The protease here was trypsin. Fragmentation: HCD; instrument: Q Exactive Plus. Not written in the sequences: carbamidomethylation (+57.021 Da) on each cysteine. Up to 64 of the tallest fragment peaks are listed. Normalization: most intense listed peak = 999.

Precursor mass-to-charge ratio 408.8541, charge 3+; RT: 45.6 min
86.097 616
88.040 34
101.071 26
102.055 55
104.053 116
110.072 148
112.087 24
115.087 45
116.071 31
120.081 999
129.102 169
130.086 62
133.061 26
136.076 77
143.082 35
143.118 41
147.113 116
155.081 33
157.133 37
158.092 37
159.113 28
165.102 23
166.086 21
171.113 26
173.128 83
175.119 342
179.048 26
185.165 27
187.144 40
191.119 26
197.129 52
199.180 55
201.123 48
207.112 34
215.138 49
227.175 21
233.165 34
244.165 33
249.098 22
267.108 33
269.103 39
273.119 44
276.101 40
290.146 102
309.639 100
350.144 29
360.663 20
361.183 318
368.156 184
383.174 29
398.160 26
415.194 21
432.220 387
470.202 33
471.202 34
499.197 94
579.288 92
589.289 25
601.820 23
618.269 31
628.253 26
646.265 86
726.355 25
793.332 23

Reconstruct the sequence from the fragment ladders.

The precursor, m/z 408.8541 with charge state 3+, has neutral mass 1223.540 Da.

We read the y series from the C-terminus, starting from water plus a proton (19.018):
y1 175.119: +156.101 = R
y2 290.146: +115.027 = D
y3 361.183: +71.037 = A
y4 432.220: +71.037 = A
y5 579.288: +147.068 = F
y6 726.355: +147.067 = F
From the last y ion to the whole peptide (MH+): 498.19 = an open gap

b ladder as read from the N-terminus, with a proton (1.007) as the base:
b 368.156: +367.149 = an open gap
b 499.197: +131.041 = M
b 646.265: +147.068 = F
b 793.332: +147.067 = F

These steps get as far as <367.149>MFFAADR, leaving the gaps open.

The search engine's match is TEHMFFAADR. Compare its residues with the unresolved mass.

The gap of 367.149 is TEH, calculated 367.149.
The peptide's calculated mass is 1223.539 Da.

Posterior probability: 0.99
Peak annotations:
120.081  immonium F
432.220  y4
175.119  y1
361.183  y3
368.156  b3
110.072  immonium H
104.053  immonium M
290.146  y2
499.197  b4
579.288  y5
646.265  b5
102.055  immonium E
115.087  int(AA-CO)
273.119  y2-NH3
158.092  y1-NH3
143.082  int(AA)
471.202  a4
88.040  immonium D
267.108  int(EH)
618.269  a5
350.144  b3-H2O
628.253  b5-H2O
726.355  y6
112.087  immonium R-NH3
793.332  b6
249.098  int(EH-H2O)
415.194  y4-NH3